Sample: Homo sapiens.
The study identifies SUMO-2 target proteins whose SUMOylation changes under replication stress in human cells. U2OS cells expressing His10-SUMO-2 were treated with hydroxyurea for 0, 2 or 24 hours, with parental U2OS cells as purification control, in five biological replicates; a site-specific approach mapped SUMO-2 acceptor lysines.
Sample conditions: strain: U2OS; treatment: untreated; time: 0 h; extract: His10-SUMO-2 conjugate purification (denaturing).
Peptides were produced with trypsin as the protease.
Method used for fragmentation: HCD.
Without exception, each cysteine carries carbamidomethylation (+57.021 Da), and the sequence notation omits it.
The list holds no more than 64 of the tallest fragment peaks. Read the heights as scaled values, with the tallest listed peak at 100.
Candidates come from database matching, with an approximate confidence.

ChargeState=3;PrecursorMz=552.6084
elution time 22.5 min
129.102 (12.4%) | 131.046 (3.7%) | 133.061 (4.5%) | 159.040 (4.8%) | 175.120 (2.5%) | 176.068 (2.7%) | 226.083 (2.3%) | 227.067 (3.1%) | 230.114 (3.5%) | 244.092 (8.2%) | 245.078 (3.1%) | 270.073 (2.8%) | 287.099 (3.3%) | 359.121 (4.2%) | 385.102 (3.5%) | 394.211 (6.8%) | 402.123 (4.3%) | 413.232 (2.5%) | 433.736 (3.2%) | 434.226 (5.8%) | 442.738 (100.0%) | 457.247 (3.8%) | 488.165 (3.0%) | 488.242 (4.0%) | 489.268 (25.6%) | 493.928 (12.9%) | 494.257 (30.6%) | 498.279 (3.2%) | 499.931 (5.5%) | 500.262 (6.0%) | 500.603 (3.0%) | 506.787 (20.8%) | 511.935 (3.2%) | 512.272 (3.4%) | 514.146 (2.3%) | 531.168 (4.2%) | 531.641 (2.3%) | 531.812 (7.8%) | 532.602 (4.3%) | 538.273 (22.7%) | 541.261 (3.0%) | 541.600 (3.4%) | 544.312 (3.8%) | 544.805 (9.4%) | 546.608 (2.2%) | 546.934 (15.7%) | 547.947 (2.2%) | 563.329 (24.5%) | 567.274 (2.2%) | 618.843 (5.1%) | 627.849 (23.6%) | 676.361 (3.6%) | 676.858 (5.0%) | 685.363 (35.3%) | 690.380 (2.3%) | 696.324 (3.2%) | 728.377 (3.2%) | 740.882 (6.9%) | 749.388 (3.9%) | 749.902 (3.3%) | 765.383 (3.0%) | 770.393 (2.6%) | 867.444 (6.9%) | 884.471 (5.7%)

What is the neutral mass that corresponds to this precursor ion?
1654.803 Da [(m/z − 1.00728) × 3].

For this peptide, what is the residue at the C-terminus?
Arginine (R)

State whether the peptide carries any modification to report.
Yes, list carbamylation on the N-terminus.

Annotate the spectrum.
131.046: a(1) | 159.040: b(1) | 175.120: y(1) | 227.067: internal-DE-H2O | 244.092: internal-QD | 245.078: internal-DE | 270.073: b(2)-NH3 | 287.099: b(2) | 385.102: b(3)-NH3 | 394.211: y(7)++ | 402.123: b(3) | 433.736: y(8)-H2O++ | 434.226: y(8)-NH3++ | 442.738: y(8)++ | 457.247: y(12)+++ | 499.931: y(13)+++ | 500.262: y(13)+++ M+1 | 506.787: y(9)++ | 514.146: b(4)-NH3 | 531.168: b(4) | 546.608: prec-H2O+++ | 546.934: prec-NH3+++ | 563.329: y(10)++ | 618.843: y(11)-H2O++ | 627.849: y(11)++ | 676.361: y(12)-H2O++ | 676.858: y(12)-H2O++ M+1 | 685.363: y(12)++ | 740.882: y(13)-NH3++ | 749.388: y(13)++ | 770.393: y(7)-NH3 | 867.444: y(8)-NH3 | 884.471: y(8)

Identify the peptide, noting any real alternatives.
[Carbamyl]-DQDELKPGPTNRSR
Confidence: 0.99
Could also be: none